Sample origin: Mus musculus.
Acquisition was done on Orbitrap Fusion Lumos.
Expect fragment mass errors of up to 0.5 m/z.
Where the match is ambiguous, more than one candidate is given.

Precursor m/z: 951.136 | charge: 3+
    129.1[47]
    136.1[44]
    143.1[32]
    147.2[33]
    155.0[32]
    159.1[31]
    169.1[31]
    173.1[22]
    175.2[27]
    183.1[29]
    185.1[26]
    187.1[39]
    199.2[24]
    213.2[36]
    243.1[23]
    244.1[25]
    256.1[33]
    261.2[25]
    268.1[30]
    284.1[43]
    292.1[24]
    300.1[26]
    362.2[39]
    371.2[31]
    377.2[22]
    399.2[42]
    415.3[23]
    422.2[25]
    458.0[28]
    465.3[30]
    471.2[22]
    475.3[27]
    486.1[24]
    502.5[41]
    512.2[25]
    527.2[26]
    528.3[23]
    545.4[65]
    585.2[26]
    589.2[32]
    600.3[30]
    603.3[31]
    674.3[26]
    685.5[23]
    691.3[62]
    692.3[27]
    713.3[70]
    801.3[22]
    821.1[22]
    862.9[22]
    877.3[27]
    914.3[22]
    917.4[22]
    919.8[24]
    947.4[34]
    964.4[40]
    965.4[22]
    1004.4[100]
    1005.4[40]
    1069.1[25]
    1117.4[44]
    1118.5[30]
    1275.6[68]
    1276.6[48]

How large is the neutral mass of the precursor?
2850.386 Da, calculated as (m/z − 1.00728) × 3.

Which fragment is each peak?
y(1)-H2O at 129.1 | y(1) at 147.2 | b(2) at 169.1 | y(2)-H2O at 243.1 | y(2)-NH3 at 244.1 | y(2) at 261.2 | y(3) at 362.2 | y(4) at 475.3 | b(7) at 600.3 | y(6)-NH3 at 674.3 | y(6) at 691.3 | y(6) iso1 at 692.3 | b(8) at 713.3 | y(8) at 877.3 | b(10) at 947.4 | y(9) at 964.4 | y(9) iso1 at 965.4 | b(11) at 1004.4 | b(11) iso1 at 1005.4 | b(12) at 1117.4 | b(12) iso1 at 1118.5 | y(12) at 1275.6 | y(12) iso1 at 1276.6

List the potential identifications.
* APGESSAISM(+15.99)GIVSVSSPDVSSVSELTNK [0.99]

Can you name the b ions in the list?
b2, b7, b8, b10, b11 and b12.

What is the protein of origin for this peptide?
E3 ubiquitin-protein ligase HECTD1 (Hectd1, Q69ZR2), residues 1477 to 1505.